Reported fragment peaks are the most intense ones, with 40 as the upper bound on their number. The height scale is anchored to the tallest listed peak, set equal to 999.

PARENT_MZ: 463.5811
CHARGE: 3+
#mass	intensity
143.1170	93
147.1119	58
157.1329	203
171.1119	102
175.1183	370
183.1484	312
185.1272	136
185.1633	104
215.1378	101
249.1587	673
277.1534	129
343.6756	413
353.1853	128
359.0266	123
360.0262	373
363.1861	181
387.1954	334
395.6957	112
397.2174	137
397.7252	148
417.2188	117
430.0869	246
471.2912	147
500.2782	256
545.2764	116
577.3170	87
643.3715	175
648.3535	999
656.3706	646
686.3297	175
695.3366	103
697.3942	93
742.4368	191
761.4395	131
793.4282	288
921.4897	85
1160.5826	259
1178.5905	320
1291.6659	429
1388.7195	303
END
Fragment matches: 175.1183 -> y1, 387.1954 -> y3, 500.2782 -> y4, 656.3706 -> y6, 793.4282 -> y7, 397.2174 -> y7++, 921.4897 -> y8, 1178.5905 -> y10, 1291.6659 -> y11, 395.6957 -> b7++, 1160.5826 -> y10-H2O, 183.1484 -> a2, 1388.7195 -> p
Likeliest peptide: PLEQQHGVIPDR
Confidence in the match: 99%
Modified residues: none; Theoretical neutral mass: 1387.7208 Da; Mass error: +0.5 ppm

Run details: Sample from Homo sapiens. Sample details: strain: HCT116; material: cells; treatment: doxorubicin and biotin; dose: doxorubicin 1 µM; biotin 50 µM; time: 24 h; medium: McCoy's 5A with dialyzed FBS; extract: streptavidin enrichment of biotinylated proteins. Cleavage enzyme: trypsin. The instrument used was Q Exactive. These are deconvoluted peaks, so an ion of higher charge, the precursor included, can appear at its 1+ m/z.